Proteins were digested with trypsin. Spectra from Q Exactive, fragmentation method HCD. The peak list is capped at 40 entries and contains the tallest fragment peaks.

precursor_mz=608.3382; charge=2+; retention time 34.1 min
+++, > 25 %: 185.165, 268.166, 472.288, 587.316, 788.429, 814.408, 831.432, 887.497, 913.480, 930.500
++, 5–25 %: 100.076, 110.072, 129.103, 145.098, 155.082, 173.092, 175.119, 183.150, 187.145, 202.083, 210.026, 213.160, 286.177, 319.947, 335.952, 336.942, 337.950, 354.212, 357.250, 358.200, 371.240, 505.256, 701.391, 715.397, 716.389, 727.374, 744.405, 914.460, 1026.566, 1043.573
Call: ATIVSR(+0.98)DTPVR
Assignment confidence: strong
Modifications: citrullination on R6 | Formula: C51H90N16O18 | Precursor mass error: -0.0 ppm | Cleavages seen: 8 of 10 | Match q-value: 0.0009
Fragment assignments: a_2 = 145.10; b_2-18 = 155.08; b_2 = 173.09; y_1 = 175.12; int. IV-28 = 185.17; int. IV = 213.16; b_3-18 = 268.17; b_3 = 286.18; y_3-17 = 354.21; y_3 = 371.24; y_4 = 472.29; y_5 = 587.32; y_6 = 744.41; y_7-17 = 814.41; y_7 = 831.43; y_8-17 = 913.48; y_8 = 930.50; y_9-17 = 1026.57